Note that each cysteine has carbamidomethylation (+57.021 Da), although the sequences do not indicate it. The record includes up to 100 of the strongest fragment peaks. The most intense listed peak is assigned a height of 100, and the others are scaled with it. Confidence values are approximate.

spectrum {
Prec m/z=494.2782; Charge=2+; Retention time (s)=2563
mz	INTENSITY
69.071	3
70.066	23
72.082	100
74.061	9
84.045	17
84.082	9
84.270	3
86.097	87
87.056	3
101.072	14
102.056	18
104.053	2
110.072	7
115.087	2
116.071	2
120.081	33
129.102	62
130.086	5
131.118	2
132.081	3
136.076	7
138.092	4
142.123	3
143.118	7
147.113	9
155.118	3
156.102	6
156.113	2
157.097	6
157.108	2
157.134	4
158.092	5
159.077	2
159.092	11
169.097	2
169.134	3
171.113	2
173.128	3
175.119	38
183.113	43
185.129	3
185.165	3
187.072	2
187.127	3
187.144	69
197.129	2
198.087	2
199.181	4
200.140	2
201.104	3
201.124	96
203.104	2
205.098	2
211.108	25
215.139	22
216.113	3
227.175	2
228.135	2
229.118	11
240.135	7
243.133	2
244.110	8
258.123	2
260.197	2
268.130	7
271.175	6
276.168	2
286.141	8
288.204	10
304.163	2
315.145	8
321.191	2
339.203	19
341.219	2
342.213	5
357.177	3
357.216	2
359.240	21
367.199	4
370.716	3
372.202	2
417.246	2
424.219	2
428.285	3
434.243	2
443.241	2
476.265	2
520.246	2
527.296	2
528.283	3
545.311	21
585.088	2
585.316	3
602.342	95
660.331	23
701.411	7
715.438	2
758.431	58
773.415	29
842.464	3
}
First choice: TLIDQLER, very likely
PTMs: none | Matched intensity: 30% | Cleavages seen: 6 of 7 | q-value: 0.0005 | Residues whose order the peaks leave open: T1-L2
Fragment matches: 175.119: y1, 304.163: y2, 417.246: y3, 545.311: y4, 660.331: y5, 773.415: y6, 215.139: b2, 157.108: y1-H2O, 158.092: y1-NH3, 527.296: y4-H2O, 528.283: y4-NH3, 197.129: b2-H2O, 74.061: a1, 187.144: a2, 357.177: internal IDQ, 84.045: imm. E-H2O, 86.097: imm. L/I, 101.072: imm. Q, 102.056: imm. E
Looks chimeric with: EVGVGWAIR/2 at m/z 493.78, with 229.118: b2, 286.141: b3, 288.204: y2, 359.240: y3, 602.342: y5, 701.411: y6, 758.431: y7

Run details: Proteins were cut into peptides with trypsin. Frag. method: HCD.